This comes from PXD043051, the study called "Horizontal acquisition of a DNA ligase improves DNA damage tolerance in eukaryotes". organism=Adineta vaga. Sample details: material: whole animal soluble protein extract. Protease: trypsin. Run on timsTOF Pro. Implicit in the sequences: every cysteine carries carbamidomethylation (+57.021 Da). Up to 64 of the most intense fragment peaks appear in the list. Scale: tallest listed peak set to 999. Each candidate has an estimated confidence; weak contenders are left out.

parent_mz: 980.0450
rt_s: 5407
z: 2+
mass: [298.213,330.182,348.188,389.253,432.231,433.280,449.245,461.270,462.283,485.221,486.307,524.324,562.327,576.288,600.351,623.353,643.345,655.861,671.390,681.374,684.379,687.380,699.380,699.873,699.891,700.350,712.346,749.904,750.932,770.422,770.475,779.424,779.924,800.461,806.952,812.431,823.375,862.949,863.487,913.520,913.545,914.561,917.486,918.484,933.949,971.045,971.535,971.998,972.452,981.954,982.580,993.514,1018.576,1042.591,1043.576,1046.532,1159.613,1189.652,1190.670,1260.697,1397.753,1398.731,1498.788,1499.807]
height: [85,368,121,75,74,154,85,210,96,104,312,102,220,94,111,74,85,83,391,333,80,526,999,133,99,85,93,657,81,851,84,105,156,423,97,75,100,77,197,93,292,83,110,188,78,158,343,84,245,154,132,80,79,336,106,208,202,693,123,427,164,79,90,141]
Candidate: FSLITHAFELLSNPTLR, near certain
Matched intensity: 69%
Backbone bonds with an ion: 12 of 16
Stretches of unproven order: F1-L3, T15-R17
Labelled peaks: b3-H2O = 330.18, b3 = 348.19, y3 = 389.25, a4 = 433.28, b4 = 461.27, y4 = 486.31, b5 = 562.33, y5 = 600.35, a6 = 671.39, b6-H2O = 681.37, y6 = 687.38, b6 = 699.38, y13^2 = 749.90, b7 = 770.42, y7 = 800.46, y8 = 913.55, b8 = 917.49, p-H2O^2 = 971.05, p-NH3^2 = 971.54, y9 = 1042.59, b9 = 1046.53, b10 = 1159.61, y10 = 1189.65, y11 = 1260.70, y12 = 1397.75, y13 = 1498.79